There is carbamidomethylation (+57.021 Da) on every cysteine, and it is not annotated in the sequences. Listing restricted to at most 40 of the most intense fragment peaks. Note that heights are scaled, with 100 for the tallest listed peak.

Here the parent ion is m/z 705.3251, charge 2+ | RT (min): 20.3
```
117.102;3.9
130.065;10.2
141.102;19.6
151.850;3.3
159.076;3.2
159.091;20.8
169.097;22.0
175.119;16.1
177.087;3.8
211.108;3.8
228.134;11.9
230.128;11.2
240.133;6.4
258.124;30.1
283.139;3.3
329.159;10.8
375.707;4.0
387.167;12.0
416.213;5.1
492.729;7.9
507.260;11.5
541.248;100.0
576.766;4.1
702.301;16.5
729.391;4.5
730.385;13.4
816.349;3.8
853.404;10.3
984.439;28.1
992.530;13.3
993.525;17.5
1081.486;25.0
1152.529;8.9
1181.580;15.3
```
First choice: WAAPPANPDEEGR
Match probability: 0.99
Modifications: none; Calculated mass: 1408.6371 Da; Share of listed intensity explained: 69%; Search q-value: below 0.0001; Protein match: N-acetylmuramoyl-L-alanine amidase (MXAN_2814, Q1D8J2); Residues: 454-466; Organism: Myxococcus xanthus; Precursor neutral mass: 1408.636 Da; Residues the ladder does not order: W1-A2, P5-A6, P8-G12
Labelled peaks:
- int AP-28, 141.102
- Imm-W, 159.091
- int AP, 169.097
- y1, 175.119
- a2, 230.128
- int AAP, 240.133
- b2, 258.124
- int PAN, 283.139
- b3, 329.159
- y9^2, 492.729
- y10^2, 541.248
- y11^2, 576.766
- y6, 702.301
- y7, 816.349
- y9, 984.439
- y10, 1081.486
- y11, 1152.529

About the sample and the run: The sample was obtained from Myxococcus xanthus DK 1622. Experimental condition: strain: DK1622 derivative. Enzyme used for proteolysis: trypsin. The data come from Q Exactive.